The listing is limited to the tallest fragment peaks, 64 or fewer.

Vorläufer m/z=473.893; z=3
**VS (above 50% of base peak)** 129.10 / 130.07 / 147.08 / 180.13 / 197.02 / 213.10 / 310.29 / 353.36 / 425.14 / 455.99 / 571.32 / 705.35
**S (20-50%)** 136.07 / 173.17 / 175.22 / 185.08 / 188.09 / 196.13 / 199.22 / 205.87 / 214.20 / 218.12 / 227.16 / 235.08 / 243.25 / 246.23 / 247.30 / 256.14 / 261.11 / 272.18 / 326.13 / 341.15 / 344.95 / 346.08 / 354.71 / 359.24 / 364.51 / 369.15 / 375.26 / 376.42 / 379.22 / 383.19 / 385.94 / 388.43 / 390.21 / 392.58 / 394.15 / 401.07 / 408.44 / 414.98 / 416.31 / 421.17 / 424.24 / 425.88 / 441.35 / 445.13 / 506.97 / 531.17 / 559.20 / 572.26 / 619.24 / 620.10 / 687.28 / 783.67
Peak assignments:
129.10 → y1-H2O+
147.08 → y1+
246.23 → y2+
272.18 → b2+
341.15 → b3-H3PO4+ or y3-H2O+
359.24 → y3+
392.58 → y7++
416.31 → b7-H2O++
421.17 → b3-H2O+
425.14 → b7++
441.35 → precursor-H3PO4+++
531.17 → b9++
571.32 → y5+
572.26 → y5+ isotope
Match: DRS(ph)PTPDPDIVK - strong
Mods: phosphorylation on S3; Monoisotopic mass: 1418.6443 Da; Matched intensity: 26%; From protein: Protein BRE4 (BRE4, Q07660); Protein positions: 7-18; Order taken from the database: D1-R2, S3-T5, P6-D7, P8-D9

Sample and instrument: The specimen is from Saccharomyces cerevisiae. Proteins reduced/alkylated (TCEP, iodoacetamide), digested with LysC then trypsin, C18 desalted, phosphopeptides enriched with Ti(IV)-IMAC (flow-through kept for total protein); label-free LC-MS/MS on Orbitrap Fusion Lumos. Peptides were generated by digestion with trypsin. The instrument in this experiment was Orbitrap Fusion Lumos. Fragment tolerance: 0.5 m/z.